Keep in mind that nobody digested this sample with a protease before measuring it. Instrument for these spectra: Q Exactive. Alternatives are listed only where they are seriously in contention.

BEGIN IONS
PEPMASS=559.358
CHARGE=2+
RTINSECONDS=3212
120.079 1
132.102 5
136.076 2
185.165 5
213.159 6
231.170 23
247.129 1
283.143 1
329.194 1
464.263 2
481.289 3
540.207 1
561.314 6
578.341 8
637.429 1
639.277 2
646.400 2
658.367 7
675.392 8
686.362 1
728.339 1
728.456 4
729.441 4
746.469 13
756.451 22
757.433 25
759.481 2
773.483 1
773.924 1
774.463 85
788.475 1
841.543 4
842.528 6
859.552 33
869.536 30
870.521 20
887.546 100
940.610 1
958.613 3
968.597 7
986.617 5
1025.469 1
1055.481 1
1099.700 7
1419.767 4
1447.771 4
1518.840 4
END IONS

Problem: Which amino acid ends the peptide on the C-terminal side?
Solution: The residue is leucine or isoleucine (L/I).

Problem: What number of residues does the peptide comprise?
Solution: It has 10 residues.

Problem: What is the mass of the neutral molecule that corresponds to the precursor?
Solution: 1116.701 Da, where the mass equals 2 times (m/z − 1.00728).

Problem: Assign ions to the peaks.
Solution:
132.10: y1
231.17: y2
637.43: y6
481.29: b4
578.34: b5
675.39: b6
774.46: b7
887.55: b8
986.62: b9
213.16: y2-H2O
464.26: b4-NH3
561.31: b5-NH3
658.37: b6-NH3
329.19: b6-H2O++
756.45: b7-H2O
757.43: b7-NH3
869.54: b8-H2O
870.52: b8-NH3
968.60: b9-H2O
746.47: a7
859.55: a8
958.61: a9
646.40: internal-PRVPPV

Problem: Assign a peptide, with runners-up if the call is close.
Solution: {"QPRVPPVIVL": "firm, 99%"}

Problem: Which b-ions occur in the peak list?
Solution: b4, b5, b6, b7, b8 and b9.

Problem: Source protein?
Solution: ER membrane protein complex subunit 9 (EMC9, Q9Y3B6), residues 124 to 133.

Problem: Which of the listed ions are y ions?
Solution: y1, y2 and y6.

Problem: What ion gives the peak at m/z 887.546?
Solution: The identity of the m/z 887.546 peak is b8: the first 8 residues (QPRVPPVI), charge 1+.